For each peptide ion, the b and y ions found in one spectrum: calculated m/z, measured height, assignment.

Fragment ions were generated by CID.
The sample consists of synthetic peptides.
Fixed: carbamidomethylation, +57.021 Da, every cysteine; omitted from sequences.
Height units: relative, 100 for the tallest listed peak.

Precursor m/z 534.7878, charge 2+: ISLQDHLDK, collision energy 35
[201.123, 14.0] b2+
[262.140, 15.0] y2+
[314.207, 1.0] b3+
[375.224, 12.0] y3+
[378.188, 2.0] y6++
[434.730, 74.0] y7++
[442.266, 6.0] b4+
[478.246, 100.0] y8++
[512.283, 27.0] y4+
[557.293, 11.0] b5+
[627.310, 46.0] y5+
[694.352, 12.0] b6+
[755.368, 46.0] y6+
[807.436, 26.0] b7+
[868.452, 52.0] y7+
[922.463, 27.0] b8+
[955.484, 33.0] y8+

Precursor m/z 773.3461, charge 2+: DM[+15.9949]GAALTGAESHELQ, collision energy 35
[260.160, 6.0] y2+
[263.070, 6.0] b2+
[320.091, 7.0] b3+
[389.203, 4.0] y3+
[391.128, 12.0] b4+
[462.165, 14.0] b5+
[486.225, 2.0] y9++
[526.262, 9.0] y4+
[542.767, 4.0] y10++
[575.249, 30.0] b6+
[578.286, 2.0] y11++
[579.248, 1.0] b12++
[613.294, 24.0] y5+
[642.315, 8.0] y13++
[643.770, 23.0] b13++
[676.297, 32.0] b7+
[700.312, 100.0] b14++
[715.833, 29.0] y14++
[733.319, 9.0] b8+
[742.337, 35.0] y6+
[804.356, 7.0] b9+
[813.374, 15.0] y7+
[870.395, 65.0] y8+
[933.398, 13.0] b10+
[971.443, 77.0] y9+
[1020.430, 4.0] b11+
[1084.527, 35.0] y10+
[1155.564, 30.0] y11+
[1157.489, 12.0] b12+
[1226.601, 2.0] y12+
[1283.623, 14.0] y13+
[1286.532, 15.0] b13+
[1399.616, 71.0] b14+

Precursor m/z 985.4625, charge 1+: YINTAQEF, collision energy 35
[391.198, 6.0] b3+
[423.187, 11.0] y3+
[492.245, 10.0] b4+
[494.225, 4.0] y4+
[563.282, 34.0] b5+
[595.272, 11.0] y5+
[691.341, 46.0] b6+
[709.315, 24.0] y6+
[820.384, 100.0] b7+
[822.399, 2.0] y7+

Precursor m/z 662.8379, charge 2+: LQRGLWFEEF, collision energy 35
[242.150, 3.8] b2+
[295.129, 11.5] y2+
[377.722, 1.3] b6++
[398.251, 29.5] b3+
[424.171, 10.3] y3+
[451.256, 9.0] b7++
[455.272, 3.8] b4+
[515.777, 21.8] b8++
[542.267, 2.6] y8++
[568.357, 50.0] b5+
[571.240, 57.7] y4+
[580.298, 100.0] b9++
[606.296, 21.8] y9++
[754.436, 85.9] b6+
[757.319, 20.5] y5+
[870.403, 2.6] y6+
[901.504, 53.9] b7+
[927.425, 3.8] y7+
[1030.547, 61.5] b8+
[1083.526, 12.8] y8+
[1159.589, 10.3] b9+

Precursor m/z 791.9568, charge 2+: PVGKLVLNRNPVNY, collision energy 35
[254.150, 3.0] b3+
[296.124, 6.0] y2+
[382.245, 17.0] b4+
[395.193, 4.0] y3+
[489.316, 2.0] b9++
[492.245, 22.0] y4+
[495.329, 15.0] b5+
[546.338, 18.0] b10++
[594.397, 46.0] b6+
[601.338, 2.0] y10++
[606.288, 8.0] y5+
[644.398, 91.0] b12++
[665.385, 5.0] y11++
[693.896, 28.0] y12++
[701.420, 100.0] b13++
[707.481, 26.0] b7+
[743.430, 7.0] y13++
[762.389, 15.0] y6+
[821.524, 8.0] b8+
[876.432, 42.0] y7+
[977.625, 23.0] b9+
[989.516, 61.0] y8+
[1088.585, 59.0] y9+
[1091.668, 75.0] b10+
[1188.721, 3.0] b11+
[1201.669, 43.0] y10+
[1287.790, 16.0] b12+
[1329.764, 2.0] y11+
[1386.785, 7.0] y12+

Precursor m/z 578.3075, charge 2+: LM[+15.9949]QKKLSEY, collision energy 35
[182.081, 5.3] y1+
[261.127, 15.8] b2+
[389.185, 10.5] b3+
[398.156, 5.3] y3+
[423.249, 10.5] b7++
[448.248, 10.5] y7++
[487.771, 100.0] b8++
[511.240, 5.3] y4+
[517.280, 10.5] b4+
[521.766, 52.6] y8++
[639.335, 26.3] y5+
[645.375, 10.5] b5+
[758.459, 21.1] b6+
[767.430, 21.1] y6+
[845.491, 15.8] b7+
[895.488, 36.8] y7+

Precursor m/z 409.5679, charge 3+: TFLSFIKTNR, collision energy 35
[249.123, 11.0] b2+
[390.210, 2.0] y3+
[433.248, 10.0] y7++
[489.790, 100.0] y8++
[563.324, 8.0] y9++

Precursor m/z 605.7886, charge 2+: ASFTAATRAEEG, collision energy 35
[205.082, 12.0] y2+
[306.145, 1.0] b3+
[334.124, 5.0] y3+
[403.711, 2.0] b8++
[405.162, 11.0] y4+
[407.193, 9.0] b4+
[439.230, 3.0] b9++
[478.230, 16.0] b5+
[503.751, 29.0] b10++
[526.754, 19.0] y10++
[549.267, 12.0] b6+
[561.263, 26.0] y5+
[568.273, 100.0] b11++
[570.270, 4.0] y11++
[650.314, 6.0] b7+
[662.310, 26.0] y6+
[733.348, 49.0] y7+
[804.385, 23.0] y8+
[806.416, 36.0] b8+
[877.453, 32.0] b9+
[905.432, 11.0] y9+
[1006.495, 77.0] b10+
[1052.501, 2.0] y10+

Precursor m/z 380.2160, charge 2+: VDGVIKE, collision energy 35
[148.060, 11.0] y1+
[215.103, 38.0] b2+
[272.124, 5.0] b3+
[276.155, 13.0] y2+
[306.689, 2.0] b6++
[371.193, 100.0] b4+
[389.239, 47.0] y3+
[484.277, 9.0] b5+
[488.308, 3.0] y4+
[545.329, 82.0] y5+
[612.372, 9.0] b6+
[660.356, 18.0] y6+